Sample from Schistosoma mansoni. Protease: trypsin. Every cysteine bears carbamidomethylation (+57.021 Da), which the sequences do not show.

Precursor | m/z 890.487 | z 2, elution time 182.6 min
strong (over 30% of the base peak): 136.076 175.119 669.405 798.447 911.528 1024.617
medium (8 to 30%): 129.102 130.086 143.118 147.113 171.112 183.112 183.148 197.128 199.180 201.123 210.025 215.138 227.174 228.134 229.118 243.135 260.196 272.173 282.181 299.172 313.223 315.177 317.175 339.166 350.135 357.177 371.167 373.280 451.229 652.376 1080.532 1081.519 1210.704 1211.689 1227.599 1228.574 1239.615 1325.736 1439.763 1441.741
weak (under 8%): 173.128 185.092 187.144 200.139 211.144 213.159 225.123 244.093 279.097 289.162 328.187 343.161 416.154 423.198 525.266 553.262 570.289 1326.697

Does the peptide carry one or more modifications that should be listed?
Negative.

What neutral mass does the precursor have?
1778.959 Da; that is (m/z − 1.00728) times 2.

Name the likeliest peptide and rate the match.
LGGINDWLLEPLAVNR, confident

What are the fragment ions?
y6 669.405
y8 911.528
y9 1024.617
y7 798.447
y1 175.119
b3 228.134
int LL-CO 199.180
int LE-CO 215.138
y10 1210.704
int LL 227.174
y12 1439.763
a2 143.118
b2 171.112
y6-NH3 652.376
int LE 243.135
int PLA 282.181
int PL-CO 183.148
a3 200.139
y2 289.162
int IND 343.161
int LE-H2O 225.123
int NDW 416.154
int PL 211.144
b6-NH3 553.262
b6 570.289